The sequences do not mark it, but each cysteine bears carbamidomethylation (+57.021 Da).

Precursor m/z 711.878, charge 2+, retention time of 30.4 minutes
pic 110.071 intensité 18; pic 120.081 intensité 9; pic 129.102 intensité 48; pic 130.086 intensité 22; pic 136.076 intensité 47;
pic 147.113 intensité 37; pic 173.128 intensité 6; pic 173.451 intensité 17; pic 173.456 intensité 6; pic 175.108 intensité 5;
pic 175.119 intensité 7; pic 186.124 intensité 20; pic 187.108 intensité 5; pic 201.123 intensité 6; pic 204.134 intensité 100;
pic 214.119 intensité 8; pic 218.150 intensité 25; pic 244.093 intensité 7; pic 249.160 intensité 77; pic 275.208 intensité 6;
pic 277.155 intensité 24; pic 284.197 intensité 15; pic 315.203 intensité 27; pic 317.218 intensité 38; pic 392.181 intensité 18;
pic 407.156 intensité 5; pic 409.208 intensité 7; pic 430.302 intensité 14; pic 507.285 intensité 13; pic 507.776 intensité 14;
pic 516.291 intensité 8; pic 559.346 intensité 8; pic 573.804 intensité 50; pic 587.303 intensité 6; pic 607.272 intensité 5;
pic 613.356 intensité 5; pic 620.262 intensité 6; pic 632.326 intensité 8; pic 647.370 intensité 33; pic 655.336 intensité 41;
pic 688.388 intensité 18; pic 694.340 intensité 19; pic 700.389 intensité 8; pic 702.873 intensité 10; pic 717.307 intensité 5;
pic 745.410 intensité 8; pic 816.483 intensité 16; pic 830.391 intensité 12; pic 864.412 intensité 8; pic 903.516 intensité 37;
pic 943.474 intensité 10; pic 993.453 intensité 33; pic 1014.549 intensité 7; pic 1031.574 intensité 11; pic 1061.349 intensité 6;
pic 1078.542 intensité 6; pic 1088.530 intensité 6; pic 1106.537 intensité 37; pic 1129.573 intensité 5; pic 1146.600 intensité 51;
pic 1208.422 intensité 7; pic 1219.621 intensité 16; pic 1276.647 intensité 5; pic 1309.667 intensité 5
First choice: LYDQSKEEIIGK
Match confidence: strong, 95%
Formula: C63H103N15O22
Share of listed intensity explained: 76%
Backbone bonds with an ion: 11 of 11
Measured neutral mass: 1421.741 Da
Stretches of unproven order: none
Annotation:
ion	m/z
y2	204.134
a2	249.160
y10	1146.600
y10++	573.804
y1-H2O	129.102
imm(Y)	136.076
y11++	655.336
y3	317.218
b9	1106.537
y1	147.113
y8	903.516
b8	993.453
b2	277.155
y1-NH3	130.086
y2-H2O	186.124
y6	688.388
b3	392.181
b10	1219.621
y7	816.483
int IIG	284.197
y4	430.302
y9-NH3++	507.776
y9-H2O++	507.285
y9	1031.574
p-H2O++	702.873
y9++	516.291
y5	559.346
b7	864.412
y9-NH3	1014.549
int DQ	244.093
b9-H2O	1088.530
a9	1078.542
b5	607.272
y11	1309.667
y2-NH3	187.108
y10-NH3	1129.573
b11	1276.647
int YDQ	407.156

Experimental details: The study's record names Sulfurospirillum multivorans and Sulfurospirillum cavolei NBRC 109482. Recorded for this sample: material: cells; extract: crude extract, short SDS gel cleanup. Protease used: trypsin. Precursors were fragmented using HCD; instrument: Orbitrap Fusion.